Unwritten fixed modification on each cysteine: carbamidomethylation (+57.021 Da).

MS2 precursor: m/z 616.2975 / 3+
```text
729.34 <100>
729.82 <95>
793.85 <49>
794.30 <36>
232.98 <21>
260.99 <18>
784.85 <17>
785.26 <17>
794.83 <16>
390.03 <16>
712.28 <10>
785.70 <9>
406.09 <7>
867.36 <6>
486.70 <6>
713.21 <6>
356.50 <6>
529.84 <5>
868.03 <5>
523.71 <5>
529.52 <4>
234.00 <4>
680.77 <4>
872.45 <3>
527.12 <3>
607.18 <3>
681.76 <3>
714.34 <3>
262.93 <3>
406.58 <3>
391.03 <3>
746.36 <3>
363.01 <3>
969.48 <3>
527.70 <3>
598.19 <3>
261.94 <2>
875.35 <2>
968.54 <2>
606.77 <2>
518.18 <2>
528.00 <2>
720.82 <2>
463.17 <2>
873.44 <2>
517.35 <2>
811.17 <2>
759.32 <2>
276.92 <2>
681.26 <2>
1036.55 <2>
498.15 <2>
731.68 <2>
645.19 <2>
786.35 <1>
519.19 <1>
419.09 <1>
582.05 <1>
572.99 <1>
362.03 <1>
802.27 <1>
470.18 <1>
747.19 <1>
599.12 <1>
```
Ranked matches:
1) LFEPGSYELVPHDGMR (0.99)
PTMs: none; Elemental formula: C83H123N21O25S; Precursor mass error: -0.7 ppm; Matched intensity: 47%; Backbone bonds with an ion: 6 of 15; Observed mass: 1845.871 Da; Order not shown by the fragments: G5-V10, P11-D13, G14-R16
Assigned peaks:
```text
729.34 <100> (y13++)
729.82 <95> (?)
793.85 <49> (y14++)
794.30 <36> (?)
232.98 <21> (a2)
260.99 <18> (b2)
784.85 <17> (y14-H2O++)
785.26 <17> (?)
794.83 <16> (?)
390.03 <16> (b3)
712.28 <10> (y6)
785.70 <9> (?)
406.09 <7> (?)
867.36 <6> (y15++)
486.70 <6> (?)
713.21 <6> (y6 13C)
356.50 <6> (?)
529.84 <5> (?)
868.03 <5> (?)
523.71 <5> (?)
529.52 <4> (?)
234.00 <4> (?)
680.77 <4> (y12++)
872.45 <3> (?)
527.12 <3> (?)
607.18 <3> (?)
681.76 <3> (?)
714.34 <3> (?)
262.93 <3> (?)
406.58 <3> (?)
391.03 <3> (b3 13C)
746.36 <3> (?)
363.01 <3> (y3)
969.48 <3> (?)
527.70 <3> (?)
598.19 <3> (y5-NH3)
261.94 <2> (?)
875.35 <2> (?)
968.54 <2> (?)
606.77 <2> (?)
518.18 <2> (?)
528.00 <2> (?)
720.82 <2> (?)
463.17 <2> (?)
873.44 <2> (?)
517.35 <2> (?)
811.17 <2> (?)
759.32 <2> (?)
276.92 <2> (?)
681.26 <2> (?)
1036.55 <2> (?)
498.15 <2> (?)
731.68 <2> (?)
645.19 <2> (?)
786.35 <1> (?)
519.19 <1> (?)
419.09 <1> (?)
582.05 <1> (?)
572.99 <1> (?)
362.03 <1> (?)
802.27 <1> (?)
470.18 <1> (?)
747.19 <1> (?)
599.12 <1> (y5-NH3 13C)
```

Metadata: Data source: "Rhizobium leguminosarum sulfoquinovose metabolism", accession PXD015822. Sample organism: Rhizobium cf. leguminosarum. The sample: material: whole cell lysate; treatment: sulfoquinovose. Proteolysis was carried out with trypsin. Recorded with CID fragmentation (instrument: LTQ Orbitrap Elite). Fragments were measured at unit resolution, so match them within 0.5 m/z.